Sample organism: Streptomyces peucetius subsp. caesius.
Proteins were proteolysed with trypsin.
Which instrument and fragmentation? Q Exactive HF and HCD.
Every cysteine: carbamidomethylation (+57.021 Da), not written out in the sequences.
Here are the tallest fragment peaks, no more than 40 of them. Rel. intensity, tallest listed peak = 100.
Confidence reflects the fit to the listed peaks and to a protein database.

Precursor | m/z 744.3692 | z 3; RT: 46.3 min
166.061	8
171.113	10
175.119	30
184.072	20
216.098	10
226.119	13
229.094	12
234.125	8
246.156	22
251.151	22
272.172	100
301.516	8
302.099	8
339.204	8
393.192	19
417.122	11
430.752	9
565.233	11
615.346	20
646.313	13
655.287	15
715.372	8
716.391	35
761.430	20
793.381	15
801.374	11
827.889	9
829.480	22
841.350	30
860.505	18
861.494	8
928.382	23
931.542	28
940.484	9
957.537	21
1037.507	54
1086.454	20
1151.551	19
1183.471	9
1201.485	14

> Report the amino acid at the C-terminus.
Arginine (R).

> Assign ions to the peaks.
| m/z | ion |
|---|---|
| 175.119 | y1 |
| 393.192 | y3 |
| 655.287 | y5 |
| 841.350 | y7 |
| 928.382 | y8 |
| 1086.454 | y10 |
| 1201.485 | y11 |
| 251.151 | b2 |
| 761.430 | b7 |
| 860.505 | b8 |
| 430.752 | b8 2+ |
| 931.542 | b9 |
| 1183.471 | y11-H2O |
| 715.372 | b15-H2O 2+ |
| 339.204 | int PQL |

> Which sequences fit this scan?
LHPQLTAVAVDGTSGEFDSMR, very high